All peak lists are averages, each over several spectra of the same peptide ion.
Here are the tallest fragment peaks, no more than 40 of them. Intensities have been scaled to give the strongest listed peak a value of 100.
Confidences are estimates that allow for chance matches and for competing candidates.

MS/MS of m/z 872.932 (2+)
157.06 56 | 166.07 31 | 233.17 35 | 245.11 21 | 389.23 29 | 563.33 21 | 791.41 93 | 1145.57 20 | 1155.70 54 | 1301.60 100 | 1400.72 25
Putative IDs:
1. GVSTVM[Oxidation]ISYSSWNGLK (very likely)
Modifications: oxidation on M6; Formula: C77H121N19O25S; Calculated monoisotopic mass: 1743.8502 Da; Matched intensity: 61%; Cleavages seen: 3 of 15; Residues whose order the peaks leave open: G1-V2, S3-T4, M6-K16
Annotation:
| m/z | ion |
|---|---|
| 157.06 | b2 |
| 563.33 | a6 |
| 791.41 | y7 or b8 |
| 1301.60 | y11 |
| 1400.72 | y12 |

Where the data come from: Species sampled: Zea mays. Ions fragmented via HCD. MS2 resolution: low (0.5 m/z tolerance).